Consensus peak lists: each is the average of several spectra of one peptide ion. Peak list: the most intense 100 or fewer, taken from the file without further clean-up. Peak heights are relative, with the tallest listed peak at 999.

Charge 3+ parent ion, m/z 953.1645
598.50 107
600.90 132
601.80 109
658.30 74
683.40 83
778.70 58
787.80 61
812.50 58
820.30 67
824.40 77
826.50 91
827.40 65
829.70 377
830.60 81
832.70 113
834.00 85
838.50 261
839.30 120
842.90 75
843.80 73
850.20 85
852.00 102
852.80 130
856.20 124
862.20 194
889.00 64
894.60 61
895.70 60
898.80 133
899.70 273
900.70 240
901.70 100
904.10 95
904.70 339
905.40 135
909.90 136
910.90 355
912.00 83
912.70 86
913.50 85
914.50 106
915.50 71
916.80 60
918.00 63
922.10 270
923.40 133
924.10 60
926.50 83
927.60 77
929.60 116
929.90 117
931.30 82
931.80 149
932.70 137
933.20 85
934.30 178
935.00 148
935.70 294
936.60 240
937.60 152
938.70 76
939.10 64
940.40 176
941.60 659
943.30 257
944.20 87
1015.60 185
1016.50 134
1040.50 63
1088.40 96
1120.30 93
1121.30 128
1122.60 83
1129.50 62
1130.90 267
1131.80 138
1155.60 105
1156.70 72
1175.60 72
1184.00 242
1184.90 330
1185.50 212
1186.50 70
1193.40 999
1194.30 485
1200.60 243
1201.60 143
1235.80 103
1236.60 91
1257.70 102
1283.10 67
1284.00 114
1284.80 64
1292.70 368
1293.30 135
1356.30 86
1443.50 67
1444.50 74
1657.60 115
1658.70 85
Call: ASGEKPITQKDEEEDGKTSTQPLLKK
Est. probability: 0.99
Modified residues: none; Theoretical neutral mass: 2856.4716 Da; Share of listed intensity explained: 30%; Bond coverage: 11 of 25
What each peak is:
y5	598.50
y8	914.50
y9	1015.60
y11	1200.60
y12^2	658.30
y15^2	852.00
y19^2	1088.40
y21^2	1193.40
b7	683.40
b10	1040.50
b11	1155.60
b15	1657.60
b15^2	829.70
b17^2	922.10
b21^2	1130.90
b23^2	1235.80
b25^2	1356.30
b25^3	904.70
y15-H2O^2	842.90
b24-H2O^2	1283.10
y8 isotope	915.50
y9 isotope	1016.50
b11 isotope	1156.70
y11 isotope	1201.60
b15 isotope	1658.70

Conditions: Origin (species): Rattus norvegicus. Fragmentation | CID. Fragment masses are of low resolution, good to about 0.5 m/z.